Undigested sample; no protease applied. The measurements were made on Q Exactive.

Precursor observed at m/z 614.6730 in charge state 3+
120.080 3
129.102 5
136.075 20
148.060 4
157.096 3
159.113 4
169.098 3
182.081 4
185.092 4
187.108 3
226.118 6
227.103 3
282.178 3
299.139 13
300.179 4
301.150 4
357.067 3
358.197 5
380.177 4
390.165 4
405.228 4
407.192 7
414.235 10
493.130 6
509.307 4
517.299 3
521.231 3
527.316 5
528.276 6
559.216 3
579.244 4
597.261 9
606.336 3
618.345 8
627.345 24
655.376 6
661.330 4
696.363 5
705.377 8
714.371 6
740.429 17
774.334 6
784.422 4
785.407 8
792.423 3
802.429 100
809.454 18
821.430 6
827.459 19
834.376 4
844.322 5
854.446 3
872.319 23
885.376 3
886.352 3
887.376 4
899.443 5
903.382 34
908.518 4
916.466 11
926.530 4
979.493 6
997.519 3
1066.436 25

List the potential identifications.
SPKNTVISVNPSTKLQE
Estimated confidence: 0.99

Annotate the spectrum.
[(148.060, "y(1)"), (157.096, "b(3)^2"), (159.113, "internal-SV-CO"), (169.098, "internal-SV-H2O"), (185.092, "b(2)"), (187.108, "internal-SV"), (301.150, "internal-SVN"), (405.228, "b(8)-H2O^2"), (414.235, "b(8)^2"), (517.299, "y(4)"), (527.316, "internal-PSTKL"), (528.276, "b(5)"), (618.345, "y(5)"), (627.345, "b(6)"), (655.376, "internal-PSTKLQ"), (705.377, "y(6)"), (740.429, "b(7)"), (784.422, "y(7)-H2O"), (785.407, "y(7)-NH3"), (802.429, "y(7)"), (809.454, "b(8)-H2O"), (827.459, "b(8)"), (899.443, "y(8)-NH3"), (908.518, "b(9)-H2O"), (916.466, "y(8)"), (926.530, "b(9)")]